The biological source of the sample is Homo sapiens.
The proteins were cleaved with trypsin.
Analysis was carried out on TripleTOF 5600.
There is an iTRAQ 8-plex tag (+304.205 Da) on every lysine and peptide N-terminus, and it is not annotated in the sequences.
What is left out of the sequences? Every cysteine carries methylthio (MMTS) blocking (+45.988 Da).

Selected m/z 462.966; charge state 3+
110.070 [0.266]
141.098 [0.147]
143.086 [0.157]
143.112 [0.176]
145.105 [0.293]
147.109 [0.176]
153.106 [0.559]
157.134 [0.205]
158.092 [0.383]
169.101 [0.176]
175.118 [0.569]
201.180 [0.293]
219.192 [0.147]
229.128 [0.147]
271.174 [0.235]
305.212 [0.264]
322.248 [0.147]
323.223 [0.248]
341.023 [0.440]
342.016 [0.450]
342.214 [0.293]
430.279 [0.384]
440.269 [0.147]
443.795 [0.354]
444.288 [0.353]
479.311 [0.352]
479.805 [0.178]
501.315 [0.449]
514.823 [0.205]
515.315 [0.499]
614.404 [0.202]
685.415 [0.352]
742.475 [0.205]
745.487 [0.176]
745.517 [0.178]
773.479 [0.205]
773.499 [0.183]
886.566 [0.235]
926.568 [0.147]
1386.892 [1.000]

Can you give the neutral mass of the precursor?
(m/z − 1.00728) × 3 = 1385.876 Da.

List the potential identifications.
RALGALAAALR (confidence 0.99)

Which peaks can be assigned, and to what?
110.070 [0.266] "n/a"
141.098 [0.147] "n/a"
143.086 [0.157] "n/a"
143.112 [0.176] "n/a"
145.105 [0.293] "n/a"
147.109 [0.176] "n/a"
153.106 [0.559] "n/a"
157.134 [0.205] "n/a"
158.092 [0.383] "y1-NH3"
169.101 [0.176] "n/a"
175.118 [0.569] "y1"
201.180 [0.293] "n/a"
219.192 [0.147] "n/a"
229.128 [0.147] "n/a"
271.174 [0.235] "y2-NH3"
305.212 [0.264] "cleaved tag"
322.248 [0.147] "n/a"
323.223 [0.248] "b3++"
341.023 [0.440] "n/a"
342.016 [0.450] "n/a"
342.214 [0.293] "y3-NH3"
430.279 [0.384] "y4"
440.269 [0.147] "n/a"
443.795 [0.354] "b6++"
444.288 [0.353] "n/a"
479.311 [0.352] "b7++"
479.805 [0.178] "n/a"
501.315 [0.449] "y5"
514.823 [0.205] "b8++"
515.315 [0.499] "b2-NH3"
614.404 [0.202] "y6"
685.415 [0.352] "n/a"
742.475 [0.205] "n/a"
745.487 [0.176] "n/a"
745.517 [0.178] "n/a"
773.479 [0.205] "n/a"
773.499 [0.183] "b5"
886.566 [0.235] "b6"
926.568 [0.147] "y10"
1386.892 [1.000] "precursor"

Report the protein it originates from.
2'-5'-oligoadenylate synthase 3 (OAS3, Q9Y6K5), residues 31 to 41.